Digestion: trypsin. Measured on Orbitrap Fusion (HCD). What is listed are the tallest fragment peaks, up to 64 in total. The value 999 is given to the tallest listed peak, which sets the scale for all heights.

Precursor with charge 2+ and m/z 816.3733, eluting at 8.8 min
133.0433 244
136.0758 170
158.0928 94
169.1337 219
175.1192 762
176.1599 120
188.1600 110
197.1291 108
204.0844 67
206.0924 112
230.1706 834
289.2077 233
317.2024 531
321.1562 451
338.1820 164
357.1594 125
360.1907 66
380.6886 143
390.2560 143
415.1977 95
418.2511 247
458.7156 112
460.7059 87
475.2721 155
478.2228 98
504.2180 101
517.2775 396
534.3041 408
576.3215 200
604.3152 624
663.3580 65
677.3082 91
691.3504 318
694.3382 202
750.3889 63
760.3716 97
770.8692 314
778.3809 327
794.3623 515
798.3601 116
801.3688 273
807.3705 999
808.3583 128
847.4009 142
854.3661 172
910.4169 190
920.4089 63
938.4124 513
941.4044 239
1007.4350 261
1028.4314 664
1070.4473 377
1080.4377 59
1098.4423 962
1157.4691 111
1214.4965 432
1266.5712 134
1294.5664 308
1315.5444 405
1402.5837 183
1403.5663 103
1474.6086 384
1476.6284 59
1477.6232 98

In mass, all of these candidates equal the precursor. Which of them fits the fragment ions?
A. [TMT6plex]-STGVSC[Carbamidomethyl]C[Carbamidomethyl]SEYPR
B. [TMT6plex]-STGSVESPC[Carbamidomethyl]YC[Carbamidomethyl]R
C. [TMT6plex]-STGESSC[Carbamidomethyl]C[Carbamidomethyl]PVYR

Option: C; peptide: [TMT6plex]-STGESSC[Carbamidomethyl]C[Carbamidomethyl]PVYR.

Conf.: almost certain
Annotated peaks: 175.1192 = y1, 338.1820 = y2, 534.3041 = y4, 694.3382 = y5, 854.3661 = y6, 941.4044 = y7, 1028.4314 = y8, 1157.4691 = y9, 1214.4965 = y10, 1315.5444 = y11, 317.2024 = b1, 418.2511 = b2, 475.2721 = b3, 604.3152 = b4, 691.3504 = b5, 778.3809 = b6, 938.4124 = b7, 1098.4423 = b8, 1294.5664 = b10, 158.0928 = y1-NH3, 321.1562 = y2-NH3, 517.2775 = y4-NH3, 677.3082 = y5-NH3, 760.3716 = b6-H2O, 920.4089 = b7-H2O, 1080.4377 = b8-H2O, 289.2077 = a1, 390.2560 = a2, 576.3215 = a4, 750.3889 = a6, 910.4169 = a7, 1070.4473 = a8, 1266.5712 = a10, 807.3705 = parent-H2O^2, 169.1337 = internal PV-CO, 197.1291 = internal PV, 357.1594 = internal C[Carbamidomethyl]PV, 360.1907 = internal PVY, 133.0433 = C(cam) immonium, 136.0758 = Y immonium, 230.1706 = whole tag